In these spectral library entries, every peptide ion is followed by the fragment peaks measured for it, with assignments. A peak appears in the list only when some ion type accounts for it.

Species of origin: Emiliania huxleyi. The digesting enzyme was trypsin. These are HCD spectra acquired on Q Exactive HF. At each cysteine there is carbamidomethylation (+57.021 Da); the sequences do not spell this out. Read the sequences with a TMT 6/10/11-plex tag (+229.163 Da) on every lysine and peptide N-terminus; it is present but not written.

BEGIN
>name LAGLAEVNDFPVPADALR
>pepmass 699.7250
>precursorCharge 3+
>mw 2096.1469
ProductMz;rel_int;annotation
102.056;13;E immonium
120.081;100;F immonium
141.102;11;internal PA-CO
158.093;7;y1-NH3
169.097;10;internal PA
169.134;48;internal PV-CO
175.119;36;y1
197.129;11;internal PV
201.087;15;internal AE
202.082;5;internal ND-CO
214.119;11;internal VN
217.134;4;internal FP-CO
230.077;19;internal ND
230.171;38;intact tag
245.129;4;internal FP
271.177;4;y2-NH3
284.124;23;internal PAD
288.204;4;y2
315.260;9;a1
321.682;11;y6(2+)
329.146;13;internal VND
343.255;25;b1
355.161;16;internal PADA
359.240;49;y3
414.292;18;b2
468.245;5;internal PADAL
471.313;50;b3
474.268;10;y4
545.305;9;y5
556.403;19;a4
584.397;78;b4
625.331;5;y6-NH3
627.440;5;a5
642.357;49;y6
655.435;51;b5
741.426;5;y7
756.483;7;a6
784.477;63;b6
838.479;39;y8
883.544;5;b7
985.546;4;y9
END
Match probability: 99%

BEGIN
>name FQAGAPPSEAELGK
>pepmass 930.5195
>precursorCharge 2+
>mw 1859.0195
ProductMz;rel_int;annotation
120.081;2;F immonium
157.097;2;internal PS-CO
185.092;2;internal PS
230.170;100;intact tag
349.244;12;a1
376.276;16;y1
377.239;23;b1
411.188;3;internal PPSE
433.297;17;y2
477.303;8;a2
505.298;23;b2
546.383;11;y3
548.339;3;a3
576.335;13;b3
578.824;3;y9(2+)
633.356;40;b4
675.424;2;y4
676.397;16;a5
704.393;10;b5
746.461;3;y5
962.535;3;y7
1059.588;2;y8
1156.640;11;y9
END
Match probability: 99%

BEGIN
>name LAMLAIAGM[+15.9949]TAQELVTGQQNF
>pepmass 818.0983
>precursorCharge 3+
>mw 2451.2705
ProductMz;rel_int;annotation
101.071;20;Q immonium
120.081;83;F immonium
166.086;29;y1
230.170;68;intact tag
242.150;11;internal IAG
263.103;18;y2-NH3
280.129;18;y2
287.135;16;internal TGQ
343.255;18;b1
371.193;10;internal QEL
390.178;24;y3-H2O
414.292;39;b2
545.332;53;b3
658.417;60;b4
729.453;100;b5
842.538;47;b6
913.574;36;b7
970.597;23;b8
END
Match probability: 99%